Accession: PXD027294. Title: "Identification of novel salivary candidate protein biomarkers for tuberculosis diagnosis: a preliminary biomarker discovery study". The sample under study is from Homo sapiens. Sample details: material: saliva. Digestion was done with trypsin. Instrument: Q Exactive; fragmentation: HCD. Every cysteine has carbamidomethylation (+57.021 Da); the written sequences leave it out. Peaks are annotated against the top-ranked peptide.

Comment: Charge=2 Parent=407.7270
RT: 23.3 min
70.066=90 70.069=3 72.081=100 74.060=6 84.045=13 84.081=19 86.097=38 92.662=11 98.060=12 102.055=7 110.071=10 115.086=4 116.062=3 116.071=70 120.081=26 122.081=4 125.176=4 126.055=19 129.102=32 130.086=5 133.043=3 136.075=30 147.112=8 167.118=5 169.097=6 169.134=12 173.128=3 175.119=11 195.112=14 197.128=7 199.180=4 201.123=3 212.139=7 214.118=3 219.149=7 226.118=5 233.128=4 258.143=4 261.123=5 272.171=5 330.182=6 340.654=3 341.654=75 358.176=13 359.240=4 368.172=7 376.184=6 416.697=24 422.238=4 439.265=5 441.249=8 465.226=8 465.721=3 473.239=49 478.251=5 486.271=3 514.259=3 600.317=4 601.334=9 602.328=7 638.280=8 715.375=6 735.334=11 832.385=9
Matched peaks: 116.071 (y1 +P) | 376.184 (y3 +PY) | 473.239 (y4 +P) | 601.334 (y5 +K) | 715.375 (y6 +N) | 214.118 (b2 +VN) | 439.265 (b4 +KP) | 98.060 (y1-H2O) | 261.123 (y2-H2O) | 358.176 (y3-H2O) | 422.238 (b4-NH3) | 167.118 (int PP-CO) | 195.112 (int PP) | 486.271 (int KPPY) | 70.066 (Imm-P) | 72.081 (Imm-V) | 84.081 (Imm-K-NH3) | 136.075 (Imm-Y)
Candidates, best first:
  VNKPPYP	0.98
Precursor mass error: +1.2 ppm
Backbone bonds with an ion: 5 of 6
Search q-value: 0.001
Specificity: one end was not made by the enzyme
Order taken from the database: P5-Y6